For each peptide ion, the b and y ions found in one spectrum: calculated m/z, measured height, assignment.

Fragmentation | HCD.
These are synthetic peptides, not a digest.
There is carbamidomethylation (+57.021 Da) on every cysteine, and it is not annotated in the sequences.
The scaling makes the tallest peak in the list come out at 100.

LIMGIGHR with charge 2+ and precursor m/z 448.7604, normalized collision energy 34
175.119	41	y1
227.175	16	b2
241.645	1	y4(2+)
270.156	2	y5(2+)
312.178	2	y2
335.676	4	y6(2+)
369.199	14	y3
392.218	1	y7(2+)
415.237	1	b4
482.283	7	y4
539.305	40	y5
670.345	100	y6
783.429	9	y7

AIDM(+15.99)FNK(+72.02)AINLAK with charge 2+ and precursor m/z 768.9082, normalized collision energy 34
147.113	100	y1
185.128	74	b2
218.150	73	y2
300.155	94	b3
331.234	33	y3
445.277	92	y4
447.191	21	b4
558.361	38	y5
629.398	71	y6
829.514	59	y7
943.557	88	y8
1090.625	91	y9

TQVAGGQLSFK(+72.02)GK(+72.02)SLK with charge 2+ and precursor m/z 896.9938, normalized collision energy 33
147.113	71	y1
230.114	61	b2
260.197	10	y2
329.182	28	b3
347.229	100	y3
604.366	12	y5
755.405	29	b8
804.483	9	y6
951.551	14	y7
1038.583	28	y8
1151.667	17	y9
1393.769	26	y12
1464.806	20	y13

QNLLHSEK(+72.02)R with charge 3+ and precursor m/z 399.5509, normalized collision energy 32
175.119	51	y1
243.109	7	b2
303.672	2	b5(2+)
364.688	82	y5(2+)
375.235	31	y2
421.230	54	y6(2+)
477.772	18	y7(2+)
504.278	20	y3
511.767	1	b8(2+)
534.793	2	y8(2+)
591.310	100	y4
728.369	20	y5
841.453	4	y6
954.537	1	y7

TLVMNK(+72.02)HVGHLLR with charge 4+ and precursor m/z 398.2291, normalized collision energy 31
175.119	26	y1
215.139	38	b2
269.677	7	y4(2+)
288.203	19	y2
298.187	6	y5(2+)
314.207	11	b3
347.722	2	y6(2+)
382.556	9	y9(3+)
401.287	16	y3
416.251	26	y7(2+)
426.236	31	y10(3+)
445.248	2	b4
459.259	35	y11(3+)
496.954	1	y12(3+)
498.271	2	b8(2+)
516.309	20	y8(2+)
538.346	14	y4
573.331	57	y9(2+)
595.311	7	b10(2+)
595.367	40	y5
638.851	100	y10(2+)
688.385	11	y11(2+)
694.436	29	y6
759.407	2	b6
831.495	10	y7
1031.611	4	y8

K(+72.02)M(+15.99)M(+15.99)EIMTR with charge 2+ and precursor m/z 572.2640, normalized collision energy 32
175.119	87	y1
276.167	56	y2
348.159	52	b2
398.688	6	y6(2+)
407.207	79	y3
434.684	1	b6(2+)
472.206	14	y7(2+)
495.194	3	b3
520.291	53	y4
624.237	12	b4
649.334	52	y5
737.321	13	b5
796.369	100	y6
943.405	36	y7